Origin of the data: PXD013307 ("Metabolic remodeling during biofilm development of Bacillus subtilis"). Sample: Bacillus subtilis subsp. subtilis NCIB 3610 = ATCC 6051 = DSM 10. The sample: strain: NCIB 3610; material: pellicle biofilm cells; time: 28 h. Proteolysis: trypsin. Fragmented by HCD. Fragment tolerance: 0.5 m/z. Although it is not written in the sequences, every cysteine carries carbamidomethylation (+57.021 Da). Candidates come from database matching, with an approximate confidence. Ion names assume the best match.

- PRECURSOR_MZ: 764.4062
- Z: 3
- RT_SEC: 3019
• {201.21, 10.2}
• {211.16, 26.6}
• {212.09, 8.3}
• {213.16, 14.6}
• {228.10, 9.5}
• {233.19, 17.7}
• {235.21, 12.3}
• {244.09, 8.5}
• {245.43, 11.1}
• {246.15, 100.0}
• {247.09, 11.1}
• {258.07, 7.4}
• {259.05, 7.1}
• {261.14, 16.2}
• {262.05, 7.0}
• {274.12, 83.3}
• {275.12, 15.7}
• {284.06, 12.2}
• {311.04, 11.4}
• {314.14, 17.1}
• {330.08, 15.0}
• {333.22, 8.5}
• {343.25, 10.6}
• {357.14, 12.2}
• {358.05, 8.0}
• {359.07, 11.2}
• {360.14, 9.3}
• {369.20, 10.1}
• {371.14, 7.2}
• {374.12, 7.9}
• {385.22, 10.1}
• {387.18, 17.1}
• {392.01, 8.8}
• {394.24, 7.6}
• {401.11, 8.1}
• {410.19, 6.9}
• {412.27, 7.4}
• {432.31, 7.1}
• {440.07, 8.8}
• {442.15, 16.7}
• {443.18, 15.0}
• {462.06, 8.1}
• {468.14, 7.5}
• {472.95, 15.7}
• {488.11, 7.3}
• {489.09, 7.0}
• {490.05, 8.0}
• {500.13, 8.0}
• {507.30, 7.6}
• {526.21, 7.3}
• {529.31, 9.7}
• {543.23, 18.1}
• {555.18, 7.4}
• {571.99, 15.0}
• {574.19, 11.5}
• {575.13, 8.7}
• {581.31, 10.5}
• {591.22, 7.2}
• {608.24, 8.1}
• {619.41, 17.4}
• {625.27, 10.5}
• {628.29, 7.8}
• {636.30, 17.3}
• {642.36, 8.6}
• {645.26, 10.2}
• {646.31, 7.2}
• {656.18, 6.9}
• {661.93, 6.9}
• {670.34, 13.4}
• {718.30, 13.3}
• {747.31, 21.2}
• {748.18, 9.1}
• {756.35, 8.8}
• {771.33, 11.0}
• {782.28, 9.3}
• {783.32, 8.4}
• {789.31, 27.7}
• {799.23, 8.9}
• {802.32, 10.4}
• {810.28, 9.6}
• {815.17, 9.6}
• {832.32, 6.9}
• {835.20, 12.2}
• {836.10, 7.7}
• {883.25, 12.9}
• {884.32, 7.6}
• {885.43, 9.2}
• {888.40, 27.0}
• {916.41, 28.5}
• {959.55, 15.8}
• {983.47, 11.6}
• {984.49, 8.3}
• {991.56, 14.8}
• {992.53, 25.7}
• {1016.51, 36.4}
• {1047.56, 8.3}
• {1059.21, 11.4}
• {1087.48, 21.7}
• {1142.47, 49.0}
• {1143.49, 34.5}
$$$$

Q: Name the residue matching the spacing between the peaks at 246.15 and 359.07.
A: The difference is 112.92, which corresponds to leucine or isoleucine (L/I), residue mass 113.08.

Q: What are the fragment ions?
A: y2 +AR 246.15; y3 +L 359.07; y5 +TN 574.19; y6 +A 645.26; y7 +H 782.28; y16 2+ 835.20; y17 2+ +T 885.43; y19 2+ +PD 991.56; b2 +LP 211.16; b21 2+ 1059.21; y6-NH3 628.29

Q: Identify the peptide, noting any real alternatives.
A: LPVPDTGSSVQDIVTHATNLAR
Reliability: 0.99

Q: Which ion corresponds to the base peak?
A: The annotation at m/z 246.15 is y2, which stands for the last 2 residues (AR), charge 1+.

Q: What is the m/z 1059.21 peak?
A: At m/z 1059.21 the ion is b21 2+, which denotes the first 21 residues (LPVPDTGSSVQDIVTHATNLA), charge 2+.